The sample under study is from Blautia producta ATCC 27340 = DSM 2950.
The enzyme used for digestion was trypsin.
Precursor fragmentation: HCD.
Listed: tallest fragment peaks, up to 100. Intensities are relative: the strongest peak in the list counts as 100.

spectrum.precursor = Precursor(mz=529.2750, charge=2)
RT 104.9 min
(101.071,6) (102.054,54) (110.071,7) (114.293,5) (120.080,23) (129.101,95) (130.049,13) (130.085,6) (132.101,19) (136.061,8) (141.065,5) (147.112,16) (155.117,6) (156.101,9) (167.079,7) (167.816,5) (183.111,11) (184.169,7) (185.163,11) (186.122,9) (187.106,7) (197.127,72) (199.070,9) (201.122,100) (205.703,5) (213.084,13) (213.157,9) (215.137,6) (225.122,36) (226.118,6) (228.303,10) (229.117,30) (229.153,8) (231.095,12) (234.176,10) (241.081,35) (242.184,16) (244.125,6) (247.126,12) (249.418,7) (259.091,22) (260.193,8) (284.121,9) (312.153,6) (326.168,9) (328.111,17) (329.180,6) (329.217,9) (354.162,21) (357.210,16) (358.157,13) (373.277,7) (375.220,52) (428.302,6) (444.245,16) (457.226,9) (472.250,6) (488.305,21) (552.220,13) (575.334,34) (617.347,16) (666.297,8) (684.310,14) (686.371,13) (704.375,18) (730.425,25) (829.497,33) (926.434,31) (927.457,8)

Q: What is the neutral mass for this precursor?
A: Take the m/z, subtract 1.00728, multiply what remains by 2, and you get 1056.535 Da.

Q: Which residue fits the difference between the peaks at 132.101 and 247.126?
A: The distance between the peaks is 115.025, which fits the residue mass of aspartate (D), 115.027.

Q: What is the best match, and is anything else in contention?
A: [Gln->pyro-Glu]-QLEESLKDL
Chance of being right: 0.99
Other contenders: n/a

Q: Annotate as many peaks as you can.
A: immonium Q (101.071), immonium E (102.054), y1 (132.101), a2 (197.127), b2 (225.122), y2-18 (229.117), y2 (247.126), a3 (326.168), SLK internal (329.217), b3 (354.162), y3-18 (357.210), y3 (375.220), y4 (488.305), b5-18 (552.220), y5 (575.334), b6-17 (666.297), y6-18 (686.371), y6 (704.375), b8 (926.434)